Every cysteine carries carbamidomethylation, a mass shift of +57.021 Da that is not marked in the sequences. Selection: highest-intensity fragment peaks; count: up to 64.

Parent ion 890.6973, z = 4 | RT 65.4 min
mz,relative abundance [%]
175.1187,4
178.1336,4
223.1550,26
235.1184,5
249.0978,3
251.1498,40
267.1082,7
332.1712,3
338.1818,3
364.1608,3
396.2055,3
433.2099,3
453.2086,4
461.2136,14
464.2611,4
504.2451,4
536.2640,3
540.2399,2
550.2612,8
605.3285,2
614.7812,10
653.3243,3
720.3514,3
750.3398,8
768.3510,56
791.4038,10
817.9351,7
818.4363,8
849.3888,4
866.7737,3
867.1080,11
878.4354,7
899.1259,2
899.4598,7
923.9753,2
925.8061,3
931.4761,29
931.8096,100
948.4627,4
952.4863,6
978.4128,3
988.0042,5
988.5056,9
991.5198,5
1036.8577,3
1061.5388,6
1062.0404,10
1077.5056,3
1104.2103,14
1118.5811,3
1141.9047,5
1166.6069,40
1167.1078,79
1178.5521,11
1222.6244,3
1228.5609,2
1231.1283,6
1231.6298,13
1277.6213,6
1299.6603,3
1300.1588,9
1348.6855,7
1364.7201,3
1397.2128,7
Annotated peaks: 175.1187 -> y1 +R | 464.2611 -> y4 +AFA | 791.4038 -> y7 +PTE | 396.2055 -> y7(2+) | 878.4354 -> y8 +S | 991.5198 -> y9 +L | 1364.7201 -> y12 +PYL | 817.9351 -> y14(2+) +RN | 923.9753 -> y16(2+) +PD | 952.4863 -> y17(2+) +G | 988.0042 -> y18(2+) +A | 1061.5388 -> y19(2+) +F | 1166.6069 -> y21(2+) +PL | 1231.1283 -> y22(2+) +E | 1299.6603 -> y23(2+) +H | 866.7737 -> y23(3+) | 899.1259 -> y24(3+) +P | 931.4761 -> y25(3+) +P | 251.1498 -> b2 +HL | 338.1818 -> b3 +S | 453.2086 -> b4 +D | 540.2399 -> b5 +S | 653.3243 -> b6 +L | 768.3510 -> b7 +D | 433.2099 -> b8(2+) +P | 550.2612 -> b10(2+) +PH | 1228.5609 -> b11 +E | 614.7812 -> b11(2+) | 1222.6244 -> y22-NH3(2+) | 750.3398 -> b7-H2O | 223.1550 -> a2 | 235.1184 -> internal-PH | 249.0978 -> internal-HE-H2O | 267.1082 -> internal-HE | 332.1712 -> internal-PPH | 364.1608 -> internal-PHE | 461.2136 -> internal-PPHE | 818.4363 -> y14(2+) isotope | 899.4598 -> y24(3+) isotope | 988.5056 -> y18(2+) isotope | 1062.0404 -> y19(2+) isotope | 1167.1078 -> y21(2+) isotope | 1231.6298 -> y22(2+) isotope | 1300.1588 -> y23(2+) isotope
Possible identities: {"HLSDSLDPPHEPLFAGPDRNPYLLSPTEAFAR": "very strong, 99%"}
Modifications: none; Elemental formula: C161H239N43O49; Error: +1.9 ppm; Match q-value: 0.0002; Taxon: Mus musculus; Order taken from the database: H1-L2, P12-L13, P17-D18, R19-N20, P21-L23, P26-E28, A29-A31

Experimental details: Sample from Mus musculus. The sample: genotype: PSD95-GFP knock-in, Cre in CaMKII excitatory neurons; neuron type: excitatory; extract: GFP nanobody pull-down of PSD95 complexes. The protease here was trypsin. Measured on LTQ (HCD).